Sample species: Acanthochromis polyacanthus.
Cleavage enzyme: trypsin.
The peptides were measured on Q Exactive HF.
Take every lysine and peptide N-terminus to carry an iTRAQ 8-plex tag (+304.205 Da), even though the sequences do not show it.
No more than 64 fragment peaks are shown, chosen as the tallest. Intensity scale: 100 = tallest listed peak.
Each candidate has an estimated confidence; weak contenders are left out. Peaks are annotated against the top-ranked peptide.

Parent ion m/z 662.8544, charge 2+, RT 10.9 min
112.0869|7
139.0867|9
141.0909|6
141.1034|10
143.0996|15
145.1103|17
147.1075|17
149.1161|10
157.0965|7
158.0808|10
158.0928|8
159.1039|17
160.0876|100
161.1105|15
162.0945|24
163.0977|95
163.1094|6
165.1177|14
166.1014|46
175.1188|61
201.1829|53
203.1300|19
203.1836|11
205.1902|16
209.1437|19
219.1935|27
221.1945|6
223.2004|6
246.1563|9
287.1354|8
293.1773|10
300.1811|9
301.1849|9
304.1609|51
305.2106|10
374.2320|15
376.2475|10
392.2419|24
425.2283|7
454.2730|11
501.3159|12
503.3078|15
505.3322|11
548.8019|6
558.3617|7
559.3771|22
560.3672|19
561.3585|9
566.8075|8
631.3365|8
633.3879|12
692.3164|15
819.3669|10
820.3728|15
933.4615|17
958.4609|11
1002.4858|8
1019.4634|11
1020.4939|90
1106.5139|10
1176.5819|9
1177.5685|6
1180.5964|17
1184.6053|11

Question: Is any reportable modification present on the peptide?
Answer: Negative.

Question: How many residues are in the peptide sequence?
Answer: Residue count: 9.

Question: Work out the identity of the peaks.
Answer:
175.1188  y1 +R
304.1609  y2 +E
692.3164  y6
820.3728  y7 +Q
933.4615  y8 +L
392.2419  b1 +S
505.3322  b2 +L
633.3879  b3 +Q
158.0928  y1-NH3
287.1354  y2-NH3
112.0869  imm R-NH3
305.2106  tag ion

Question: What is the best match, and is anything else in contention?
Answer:
  SLQSTAEER (almost certain)